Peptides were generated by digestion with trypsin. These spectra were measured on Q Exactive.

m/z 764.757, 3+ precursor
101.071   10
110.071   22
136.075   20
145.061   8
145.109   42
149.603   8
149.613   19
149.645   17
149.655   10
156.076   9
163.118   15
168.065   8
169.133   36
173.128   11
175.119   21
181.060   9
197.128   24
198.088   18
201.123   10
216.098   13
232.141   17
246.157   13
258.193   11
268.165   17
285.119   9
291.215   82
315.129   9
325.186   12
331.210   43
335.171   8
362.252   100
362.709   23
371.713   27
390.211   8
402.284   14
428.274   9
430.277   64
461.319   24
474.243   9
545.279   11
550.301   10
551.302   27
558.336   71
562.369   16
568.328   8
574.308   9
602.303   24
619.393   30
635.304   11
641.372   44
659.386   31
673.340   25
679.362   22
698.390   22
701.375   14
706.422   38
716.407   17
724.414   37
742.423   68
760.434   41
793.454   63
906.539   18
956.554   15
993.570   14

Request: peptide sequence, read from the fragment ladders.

The precursor at m/z 764.757 with charge 3+ has a neutral mass of 2291.249 Da.

y ladder from the C-terminus, baseline water + proton = 19.018:
y1 291.215: +272.197 = K(+144.10)
y2 362.252: +71.037 = A
y3 461.319: +99.067 = V
y4 562.369: +101.050 = T
y5 619.393: +57.024 = G
y6 706.422: +87.029 = S
y7 793.454: +87.032 = S
y8 906.539: +113.085 = L/I
y9 993.570: +87.031 = S
Beyond the last y ion, up to the whole peptide (MH+): 1298.69 = an unread stretch

From the N-terminus, the b series, with one proton (1.007) as its origin:
b1 232.141: +231.134 = S with the terminal +144.10
b2 331.210: +99.069 = V
b3 430.277: +99.067 = V
b4 558.336: +128.059 = Q
b5 659.386: +101.050 = T
b6 760.434: +101.048 = T
b8 956.554: +196.120 = a gap that fits P + V (order open)

Across the two ladders, b 956.554 to the complement of y 993.570: 343.14 = an unread stretch

Combined: [iTRAQ4plex]-SVVQTT[196.120 Da][343.14 Da]SLSSGTVAK[iTRAQ4plex]. These steps give only the mass of each gap. Mass does not tell L from I, so L stands for either.

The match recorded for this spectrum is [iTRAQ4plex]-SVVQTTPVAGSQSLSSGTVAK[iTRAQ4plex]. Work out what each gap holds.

196.120 Da is PV, whose residues add up to 196.121.
343.14 Da is AGSQ, whose residues add up to 343.149.
Peptide mass: 2291.258 Da (calculated).

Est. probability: 0.99
Identified fragments: 101.071 is imm. Q | 145.061 is GS internal | 145.109 is cleaved tag | 169.133 is PV-CO internal | 173.128 is SL-CO internal | 197.128 is PV internal | 198.088 is SQ-H2O internal | 201.123 is SL internal | 216.098 is SQ internal | 232.141 is b(1) | 268.165 is PVA internal | 291.215 is y(1) | 325.186 is PVAG internal | 331.210 is b(2) | 362.252 is y(2) | 402.284 is a(3) | 430.277 is b(3) | 461.319 is y(3) | 558.336 is b(4) | 562.369 is y(4) | 619.393 is y(5) | 641.372 is b(5)-H2O | 659.386 is b(5) | 706.422 is y(6) | 742.423 is b(6)-H2O | 760.434 is b(6) | 793.454 is y(7) | 906.539 is y(8) | 956.554 is b(8) | 993.570 is y(9)